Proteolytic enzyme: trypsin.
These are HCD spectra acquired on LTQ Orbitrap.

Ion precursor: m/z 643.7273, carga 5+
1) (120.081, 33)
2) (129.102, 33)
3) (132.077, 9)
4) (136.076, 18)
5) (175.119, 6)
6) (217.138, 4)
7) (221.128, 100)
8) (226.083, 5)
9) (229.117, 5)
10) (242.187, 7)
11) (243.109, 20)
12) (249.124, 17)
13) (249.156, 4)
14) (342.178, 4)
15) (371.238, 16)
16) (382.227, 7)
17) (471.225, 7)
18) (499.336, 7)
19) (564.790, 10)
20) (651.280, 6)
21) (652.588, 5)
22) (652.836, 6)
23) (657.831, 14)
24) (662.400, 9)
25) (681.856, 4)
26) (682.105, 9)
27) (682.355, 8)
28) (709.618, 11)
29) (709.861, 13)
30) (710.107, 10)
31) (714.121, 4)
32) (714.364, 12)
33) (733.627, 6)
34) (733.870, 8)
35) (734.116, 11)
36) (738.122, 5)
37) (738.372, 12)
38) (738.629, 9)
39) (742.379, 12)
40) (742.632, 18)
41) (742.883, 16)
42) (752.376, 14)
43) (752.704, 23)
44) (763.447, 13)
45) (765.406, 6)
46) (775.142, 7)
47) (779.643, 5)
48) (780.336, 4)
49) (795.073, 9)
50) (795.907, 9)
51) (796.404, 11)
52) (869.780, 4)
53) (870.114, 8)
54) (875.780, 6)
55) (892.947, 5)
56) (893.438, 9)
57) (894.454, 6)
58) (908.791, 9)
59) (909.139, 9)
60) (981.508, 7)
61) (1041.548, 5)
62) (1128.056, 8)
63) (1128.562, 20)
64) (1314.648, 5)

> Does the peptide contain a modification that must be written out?
No, none to report.

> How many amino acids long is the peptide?
Peptide length = 27 residues.

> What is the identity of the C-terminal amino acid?
R (arginine).

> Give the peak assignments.
175.119 y1 +R
371.238 y3 +PV
499.336 y4 +K
662.400 y5 +Y
763.447 y6 +T
382.227 y6(2+)
981.508 y8 +SM
564.790 y9(2+) +F
1314.648 y11 +GE
657.831 y11(2+)
714.364 y12(2+) +L
795.907 y13(2+) +Y
892.947 y15(2+) +GH
1128.056 y19(2+)
752.376 y19(3+)
795.073 y20(3+) +K
875.780 y22(3+) +EI
908.791 y23(3+) +V
249.124 b2 +TF
894.454 b15(2+)
221.128 a2
229.117 internal VE
242.187 internal IK
243.109 internal NQ
342.178 internal NQV
471.225 internal PEMI
120.081 immonium F
136.076 immonium Y
752.704 y19(3+) iso1
796.404 y13(2+) iso1
1128.562 y19(2+) iso1

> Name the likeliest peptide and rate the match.
TFNQVEIKPEMIGHYLGEFSMTYKPVR
Probability correct: 0.99

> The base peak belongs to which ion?
That peak, m/z 221.128, is a2: the first 2 residues (TF), charge 1+, minus CO.